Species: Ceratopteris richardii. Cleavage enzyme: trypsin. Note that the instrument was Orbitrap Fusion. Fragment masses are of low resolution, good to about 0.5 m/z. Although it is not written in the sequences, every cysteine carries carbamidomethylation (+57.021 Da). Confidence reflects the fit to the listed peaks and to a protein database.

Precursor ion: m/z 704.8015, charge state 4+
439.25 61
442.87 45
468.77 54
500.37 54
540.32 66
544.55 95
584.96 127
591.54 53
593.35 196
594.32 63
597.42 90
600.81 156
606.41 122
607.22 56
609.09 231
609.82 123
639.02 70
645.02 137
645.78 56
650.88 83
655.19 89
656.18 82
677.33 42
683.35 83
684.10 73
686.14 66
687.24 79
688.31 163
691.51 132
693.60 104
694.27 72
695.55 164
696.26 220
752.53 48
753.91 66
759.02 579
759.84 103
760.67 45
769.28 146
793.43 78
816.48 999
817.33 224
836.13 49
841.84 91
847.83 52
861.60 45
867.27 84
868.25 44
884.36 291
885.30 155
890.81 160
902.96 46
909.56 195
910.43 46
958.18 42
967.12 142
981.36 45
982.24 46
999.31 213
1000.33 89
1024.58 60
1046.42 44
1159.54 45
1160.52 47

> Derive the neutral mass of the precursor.
2815.177 Da, i.e. (m/z − 1.00728) × 4.

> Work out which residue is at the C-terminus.
K, lysine.

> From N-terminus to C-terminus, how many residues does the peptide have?
Residues: 23.

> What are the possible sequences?
SENVNHAHDNVWIDWDDNDTYEK (high, 99%)

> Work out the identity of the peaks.
816.48 is b14^2, 759.02 is b13^2, 884.36 is y7, 999.31 is y8, 593.35 is y9^2, 909.56 is b15^2, 890.81 is b22^3, 885.30 is y7 13C, 769.28 is y6, 967.12 is b16^2, 655.19 is y5, 1000.33 is y8 13C, 650.88 is y10^2, 540.32 is y4, 439.25 is y3, 981.36 is y8-18